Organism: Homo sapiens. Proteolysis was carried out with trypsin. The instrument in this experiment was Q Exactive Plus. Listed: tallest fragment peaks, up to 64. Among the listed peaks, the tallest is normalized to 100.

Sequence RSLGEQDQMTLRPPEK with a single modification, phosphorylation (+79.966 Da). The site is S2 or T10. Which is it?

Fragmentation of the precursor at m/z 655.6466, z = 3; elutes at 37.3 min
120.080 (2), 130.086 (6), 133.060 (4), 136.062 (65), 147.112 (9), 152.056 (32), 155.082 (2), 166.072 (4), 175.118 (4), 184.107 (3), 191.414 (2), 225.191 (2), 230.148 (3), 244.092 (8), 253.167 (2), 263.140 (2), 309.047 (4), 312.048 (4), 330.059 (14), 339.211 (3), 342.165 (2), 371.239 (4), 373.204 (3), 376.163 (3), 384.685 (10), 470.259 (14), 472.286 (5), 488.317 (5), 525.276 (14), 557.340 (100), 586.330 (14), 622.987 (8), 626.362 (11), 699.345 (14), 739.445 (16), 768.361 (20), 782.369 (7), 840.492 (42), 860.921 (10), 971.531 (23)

Site: S2. Peptide: RS[Phospho]LGEQDQMTLRPPEK. The ions b6 2+ at 376.163, y7 at 840.492 and y8 at 971.531 fit S2 and not T10.

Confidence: near certain
Marked peaks: 130.086: y1-NH3 | 147.112: y1 | 244.092: QD internal | 263.140: b5-H3PO4 2+ | 339.211: b3-H3PO4 | 371.239: TLR internal | 373.204: y3 | 376.163: b6 2+ | 384.685: b7-H3PO4 2+ | 470.259: y4 | 525.276: b5-H3PO4 | 622.987: parent-H3PO4 3+ | 626.362: y5 | 699.345: b12-H3PO4 2+ | 739.445: y6 | 768.361: b7-H3PO4 | 840.492: y7 | 860.921: b15-H3PO4 2+ | 971.531: y8